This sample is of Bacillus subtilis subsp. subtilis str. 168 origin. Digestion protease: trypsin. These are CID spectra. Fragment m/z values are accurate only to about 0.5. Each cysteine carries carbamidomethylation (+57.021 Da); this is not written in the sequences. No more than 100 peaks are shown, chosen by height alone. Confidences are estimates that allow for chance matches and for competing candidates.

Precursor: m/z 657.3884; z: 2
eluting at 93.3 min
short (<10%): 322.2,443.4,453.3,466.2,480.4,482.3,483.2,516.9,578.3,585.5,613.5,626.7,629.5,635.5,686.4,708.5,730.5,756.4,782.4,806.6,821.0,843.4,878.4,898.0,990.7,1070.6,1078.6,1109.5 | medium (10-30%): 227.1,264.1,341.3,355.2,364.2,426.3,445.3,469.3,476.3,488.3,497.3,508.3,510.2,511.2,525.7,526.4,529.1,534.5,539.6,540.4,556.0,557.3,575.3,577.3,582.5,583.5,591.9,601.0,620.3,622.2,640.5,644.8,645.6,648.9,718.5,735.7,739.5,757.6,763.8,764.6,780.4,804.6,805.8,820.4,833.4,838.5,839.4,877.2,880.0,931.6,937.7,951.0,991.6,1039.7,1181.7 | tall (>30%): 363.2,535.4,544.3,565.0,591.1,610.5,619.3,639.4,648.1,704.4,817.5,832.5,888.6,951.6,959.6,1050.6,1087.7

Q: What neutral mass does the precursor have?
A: By the relation M = (m/z − 1.00728) × 2, M is 1312.762 Da.

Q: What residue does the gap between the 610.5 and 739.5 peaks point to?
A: Measured gap 129.0 versus residue mass 129.0: a match to glutamate (E).

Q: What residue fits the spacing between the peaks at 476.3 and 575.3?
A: Spacing 99.0 -> valine (V), residue mass 99.1.

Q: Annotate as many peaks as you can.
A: b2 227.1 | b3 355.2 | y3 363.2 | y3 13C 364.2 | b4 426.3 | a5 469.3 | y4 476.3 | b5-NH3 480.4 | b5 497.3 | y10^2+ 544.3 | y5 575.3 | y11^2+ 601.0 | b6 610.5 | p-H2O^2+ 648.1 | y6-H2O 686.4 | y6 704.4 | b7 739.5 | y7 817.5 | b8 838.5 | y8 888.6 | b9 951.6 | y9 959.6 | y10-NH3 1070.6 | y10 1087.7

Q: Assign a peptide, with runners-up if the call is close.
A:
  ILQAAIEVISEK	99%

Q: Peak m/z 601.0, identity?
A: The signal at m/z 601.0 corresponds to y11^2+, namely the last 11 residues (LQAAIEVISEK), charge 2+.

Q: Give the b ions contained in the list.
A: b2, b3, b4, b5, b6, b7, b8 and b9.